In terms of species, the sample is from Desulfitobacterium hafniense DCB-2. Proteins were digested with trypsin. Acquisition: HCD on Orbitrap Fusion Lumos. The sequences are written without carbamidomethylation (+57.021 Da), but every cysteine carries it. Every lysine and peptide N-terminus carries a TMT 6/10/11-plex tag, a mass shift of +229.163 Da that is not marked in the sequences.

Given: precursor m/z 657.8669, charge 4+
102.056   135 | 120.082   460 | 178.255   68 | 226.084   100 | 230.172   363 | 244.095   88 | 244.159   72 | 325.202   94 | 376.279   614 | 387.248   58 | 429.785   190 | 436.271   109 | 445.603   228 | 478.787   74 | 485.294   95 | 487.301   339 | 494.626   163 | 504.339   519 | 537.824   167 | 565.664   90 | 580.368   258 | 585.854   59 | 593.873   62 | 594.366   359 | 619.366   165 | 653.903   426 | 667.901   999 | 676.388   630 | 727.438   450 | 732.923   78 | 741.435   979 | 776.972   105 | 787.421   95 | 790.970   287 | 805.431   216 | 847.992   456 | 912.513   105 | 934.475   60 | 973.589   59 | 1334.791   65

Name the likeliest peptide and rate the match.
RKDDTIFFVNEEGDQK 99%

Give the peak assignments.
- 667.901: b7++
- 741.435: b8++
- 676.388: y4
- 376.279: y1
- 504.339: y2
- 120.082: imm F
- 847.992: b10++
- 230.172: cleaved tag
- 594.366: b6++
- 487.301: b4++
- 790.970: b9++
- 445.603: b7+++
- 805.431: y5
- 429.785: b3++
- 537.824: b5++
- 619.366: y3
- 494.626: b8+++
- 102.056: imm E
- 912.513: b11++
- 226.084: int. NE-H2O
- 787.421: y5-H2O
- 325.202: b4+++
- 565.664: b10+++
- 244.095: int. NE
- 732.923: b8-NH3++
- 478.787: b4-NH3++
- 244.159: y2-NH3++
- 1334.791: b7
- 934.475: y6
- 973.589: b4
- 585.854: b6-NH3++

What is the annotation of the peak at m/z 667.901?
That's b7++ at m/z 667.901, in other words the first 7 residues (RKDDTIF), charge 2+.

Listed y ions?
y1, y2, y3, y4, y5 and y6.

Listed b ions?
b3, b4, b5, b6, b7, b8, b9, b10 and b11.

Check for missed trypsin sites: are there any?
The number of missed sites is 2: after R1 and K2.